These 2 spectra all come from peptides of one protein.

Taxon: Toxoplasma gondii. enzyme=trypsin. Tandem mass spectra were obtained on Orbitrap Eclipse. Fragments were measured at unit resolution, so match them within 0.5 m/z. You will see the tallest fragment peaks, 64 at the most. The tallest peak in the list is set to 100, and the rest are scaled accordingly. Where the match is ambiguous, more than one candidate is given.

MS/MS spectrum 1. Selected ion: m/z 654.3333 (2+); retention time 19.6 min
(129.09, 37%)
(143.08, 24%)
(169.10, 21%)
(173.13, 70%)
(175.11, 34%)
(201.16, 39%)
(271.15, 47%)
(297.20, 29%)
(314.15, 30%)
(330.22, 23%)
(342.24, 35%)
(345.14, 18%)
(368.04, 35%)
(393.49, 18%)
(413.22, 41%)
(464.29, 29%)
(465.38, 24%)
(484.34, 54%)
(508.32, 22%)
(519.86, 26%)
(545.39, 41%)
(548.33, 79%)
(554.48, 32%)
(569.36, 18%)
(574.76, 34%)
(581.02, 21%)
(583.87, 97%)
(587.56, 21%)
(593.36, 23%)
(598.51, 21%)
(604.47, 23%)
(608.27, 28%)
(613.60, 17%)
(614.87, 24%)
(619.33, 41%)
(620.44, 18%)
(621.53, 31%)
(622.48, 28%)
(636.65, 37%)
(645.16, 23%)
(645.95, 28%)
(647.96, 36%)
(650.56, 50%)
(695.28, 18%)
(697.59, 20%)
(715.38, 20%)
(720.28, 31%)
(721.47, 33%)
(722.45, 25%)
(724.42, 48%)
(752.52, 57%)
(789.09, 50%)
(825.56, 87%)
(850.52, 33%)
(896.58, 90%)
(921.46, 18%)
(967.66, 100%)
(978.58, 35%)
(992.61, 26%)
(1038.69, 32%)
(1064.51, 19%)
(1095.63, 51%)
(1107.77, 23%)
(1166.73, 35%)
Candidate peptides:
1) SLEEQKEAFAR | 0.98
Identified fragments:
ion	m/z
a2	173.13
y1	175.11
b2	201.16
y5(2+)	297.20
b3	330.22
y3	393.49
y4	464.29
y9(2+)	554.48
b5-H2O	569.36
y5	593.36
parent-H2O(2+)	645.16
b6	715.38
y6	721.47
y8	978.58
y9	1107.77

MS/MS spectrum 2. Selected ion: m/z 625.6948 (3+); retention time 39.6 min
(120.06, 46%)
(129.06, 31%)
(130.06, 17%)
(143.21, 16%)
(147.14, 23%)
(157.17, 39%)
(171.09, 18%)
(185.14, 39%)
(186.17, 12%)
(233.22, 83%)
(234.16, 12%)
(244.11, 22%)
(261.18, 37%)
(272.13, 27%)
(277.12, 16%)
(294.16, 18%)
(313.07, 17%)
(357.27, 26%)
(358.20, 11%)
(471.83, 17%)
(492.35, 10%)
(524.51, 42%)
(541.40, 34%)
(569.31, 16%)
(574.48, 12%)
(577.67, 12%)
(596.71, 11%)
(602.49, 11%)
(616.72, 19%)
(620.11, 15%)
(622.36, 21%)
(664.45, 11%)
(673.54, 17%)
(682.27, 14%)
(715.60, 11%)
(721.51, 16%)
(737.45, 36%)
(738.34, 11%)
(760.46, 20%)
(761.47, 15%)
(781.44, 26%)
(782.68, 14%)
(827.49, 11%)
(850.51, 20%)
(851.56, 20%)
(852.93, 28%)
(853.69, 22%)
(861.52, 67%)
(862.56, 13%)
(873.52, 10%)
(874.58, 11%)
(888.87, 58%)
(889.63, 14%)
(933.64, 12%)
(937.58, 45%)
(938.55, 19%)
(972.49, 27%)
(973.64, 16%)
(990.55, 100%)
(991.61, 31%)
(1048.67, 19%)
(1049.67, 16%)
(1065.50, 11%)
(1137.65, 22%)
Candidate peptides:
1) VAALRPLPDDSAKPSPLK | 0.99
Identified fragments:
ion	m/z
y1-H2O	129.06
a2	143.21
y1	147.14
b2	171.09
y3	357.27
y9(2+)	471.83
y5	541.40
b7	721.51
y8	827.49
y16(2+)	852.93
y17(2+)	888.87
b9	933.64
b10	1048.67

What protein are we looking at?
Uncharacterized protein (TGME49_246950, A0A125YMK0).

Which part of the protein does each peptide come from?
VAALRPLPDDSAKPSPLK (33-50), SLEEQKEAFAR (109-119).

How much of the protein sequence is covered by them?
6%, that is 29 of 452 residues.